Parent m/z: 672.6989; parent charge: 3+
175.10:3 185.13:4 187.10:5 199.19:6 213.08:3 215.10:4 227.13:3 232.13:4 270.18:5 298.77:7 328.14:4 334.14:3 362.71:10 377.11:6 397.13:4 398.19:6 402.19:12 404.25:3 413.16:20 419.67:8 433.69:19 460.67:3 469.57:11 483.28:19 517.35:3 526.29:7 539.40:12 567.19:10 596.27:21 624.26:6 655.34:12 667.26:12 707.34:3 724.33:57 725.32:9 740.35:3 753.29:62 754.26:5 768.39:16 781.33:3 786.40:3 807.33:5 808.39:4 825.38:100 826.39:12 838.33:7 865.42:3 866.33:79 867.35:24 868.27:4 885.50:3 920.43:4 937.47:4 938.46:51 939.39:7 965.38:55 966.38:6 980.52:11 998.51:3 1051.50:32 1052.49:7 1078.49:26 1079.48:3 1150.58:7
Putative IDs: {"(tmt)-S(ph)VAGEIVLITGAGHGIGR": "almost certain, 99%"}
Intensity explained: 87%
Bond coverage: 14 of 17
Observed mass: 2015.075 Da
Order not shown by the fragments: V2-A3, G13-H14, G15-I16
Labelled peaks: y1 +R (175.10) | y2 +G (232.13) | y4 +GI (402.19) | y6 +GH (596.27) | y6^2 (298.77) | y7 +A (667.26) | y7^2 (334.14) | y8 +G (724.33) | y8^2 (362.71) | y9 +T (825.38) | y9^2 (413.16) | y10 +I (938.46) | y10^2 (469.57) | y11 +L (1051.50) | y12 +V (1150.58) | b1 +(tmt)-S(ph) (397.13) | b3 +VA (567.19) | b4 +G (624.26) | b5 +E (753.29) | b6 +I (866.33) | b6^2 (433.69) | b7 +V (965.38) | b7^2 (483.28) | b8 +L (1078.49) | y2-17 (215.10) | y8-17 (707.34) | y10-18 (920.43) | b2-98 (398.19) | b5-98 (655.34) | b6-98 (768.39) | b8-98 (980.52) | a6 (838.33) | a7 (937.47) | b5+i (754.26) | y9+i (826.39) | b6+i (867.35) | y10+i (939.39) | b7+i (966.38) | y11+i (1052.49) | b8+i (1079.48)

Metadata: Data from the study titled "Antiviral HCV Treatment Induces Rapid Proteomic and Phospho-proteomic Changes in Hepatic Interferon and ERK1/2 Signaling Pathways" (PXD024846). Taxon: Homo sapiens. Recorded for this sample: material: liver biopsy; clinical group: chronic hepatitis C virus infection; treatment: before and after direct-acting antiviral therapy mixed in TMT plex. Acquired on Orbitrap Fusion. The fragment scans are low resolution (about ±0.5 m/z).